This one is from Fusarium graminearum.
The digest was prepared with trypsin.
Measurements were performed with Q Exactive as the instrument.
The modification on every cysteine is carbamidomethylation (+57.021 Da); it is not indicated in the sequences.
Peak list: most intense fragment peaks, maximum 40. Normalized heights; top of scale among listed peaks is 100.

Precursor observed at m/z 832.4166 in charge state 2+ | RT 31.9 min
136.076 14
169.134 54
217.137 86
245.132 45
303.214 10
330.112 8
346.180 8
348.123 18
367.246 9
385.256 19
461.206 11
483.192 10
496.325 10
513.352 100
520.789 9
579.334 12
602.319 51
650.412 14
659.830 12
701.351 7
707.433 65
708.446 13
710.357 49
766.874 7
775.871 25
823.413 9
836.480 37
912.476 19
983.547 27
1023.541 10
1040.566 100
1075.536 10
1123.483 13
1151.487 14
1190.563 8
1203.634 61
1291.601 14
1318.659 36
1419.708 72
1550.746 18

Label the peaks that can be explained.
immonium Y at 136.076, a2 at 217.137, b2 at 245.132, y2 at 303.214, internal-MTD-H2O at 330.112, b3 at 346.180, internal-MTD at 348.123, internal-PLR at 367.246, b4 at 461.206, internal-DYGF at 483.192, y4-NH3 at 496.325, y4 at 513.352, y9++ at 520.789, y10++ at 602.319, y5 at 650.412, y11++ at 659.830, y12-H2O++ at 701.351, y6 at 707.433, y12++ at 710.357, y13-H2O++ at 766.874, y13++ at 775.871, precursor-H2O++ at 823.413, y7 at 836.480, y8 at 983.547, y9-NH3 at 1023.541, y9 at 1040.566, b10 at 1151.487, y10 at 1203.634, y11 at 1318.659, y12 at 1419.708, y13 at 1550.746

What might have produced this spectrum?
IMTDYGFEGHPLRK (prob. 99%)